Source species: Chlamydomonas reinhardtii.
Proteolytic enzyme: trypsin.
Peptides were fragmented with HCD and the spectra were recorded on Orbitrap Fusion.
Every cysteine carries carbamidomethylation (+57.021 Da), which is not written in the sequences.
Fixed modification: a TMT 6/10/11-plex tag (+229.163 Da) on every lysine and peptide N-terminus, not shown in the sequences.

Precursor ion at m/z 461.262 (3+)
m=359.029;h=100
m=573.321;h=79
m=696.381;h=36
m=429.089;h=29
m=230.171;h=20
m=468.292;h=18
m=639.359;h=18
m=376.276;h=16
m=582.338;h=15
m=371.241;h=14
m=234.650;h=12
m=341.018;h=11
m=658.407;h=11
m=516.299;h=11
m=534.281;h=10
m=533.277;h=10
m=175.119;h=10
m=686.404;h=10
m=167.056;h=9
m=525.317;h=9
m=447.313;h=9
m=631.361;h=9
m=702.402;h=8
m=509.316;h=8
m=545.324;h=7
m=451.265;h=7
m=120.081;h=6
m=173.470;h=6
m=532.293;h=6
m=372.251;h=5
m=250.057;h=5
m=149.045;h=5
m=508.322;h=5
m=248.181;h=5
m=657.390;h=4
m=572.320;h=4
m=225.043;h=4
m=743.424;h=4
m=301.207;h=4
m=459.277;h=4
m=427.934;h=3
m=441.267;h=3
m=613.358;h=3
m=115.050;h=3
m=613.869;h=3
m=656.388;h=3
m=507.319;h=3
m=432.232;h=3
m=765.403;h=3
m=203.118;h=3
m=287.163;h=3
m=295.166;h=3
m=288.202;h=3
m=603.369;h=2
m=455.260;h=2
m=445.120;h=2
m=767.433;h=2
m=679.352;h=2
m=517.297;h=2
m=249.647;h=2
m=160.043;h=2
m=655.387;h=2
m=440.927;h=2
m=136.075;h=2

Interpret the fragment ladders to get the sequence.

The neutral mass calculated from the precursor m/z 461.262 and charge 3+ is 1380.764 Da.

Stepping through the y ions from the C-terminus, beginning from water plus a proton (19.018):
y1 175.119: +156.101 = R
y3 371.241: +196.122 = tentatively P + V, order unknown
y4 468.292: +97.051 = P
y5 525.317: +57.025 = G
y6 582.338: +57.021 = G
y7 639.359: +57.021 = G
y8 696.381: +57.022 = G
End of the y ladder to MH+: 685.39 = a stretch that the mass alone does not identify

Reading the b ions from the N-terminus, with a proton (1.007) as the start:
b1 301.207: +300.200 = A with the terminal +229.16
b3 459.277: +158.070 = tentatively A + S, or G + T, order unknown
b4 516.299: +57.022 = G
b5 573.321: +57.022 = G
b6 686.404: +113.083 = L/I
b7 743.424: +57.020 = G

These singly charged ions give only part of the sequence: A<gap 158.070>GGLGGGGP<gap 196.122>R. Any L could be I.

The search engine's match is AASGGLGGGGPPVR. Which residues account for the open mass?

AS weighs 158.069, for the gap of 158.070.
PV weighs 196.121, for the gap of 196.122.
Total: 1380.768 Da calculated, 1380.764 Da from the precursor.

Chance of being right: 99%
Ion assignments: b5 at 573.321, y8 at 696.381, whole tag at 230.171, y4 at 468.292, y7 at 639.359, y6 at 582.338, y3 at 371.241, y4++ at 234.650, a6 at 658.407, b4 at 516.299, y1 at 175.119, b6 at 686.404, y5 at 525.317, a5 at 545.324, y4-NH3 at 451.265, b7 at 743.424, b1 at 301.207, b3 at 459.277, b3-H2O at 441.267, internal-GG at 115.050, p-H2O+++ at 455.260, y8-NH3 at 679.352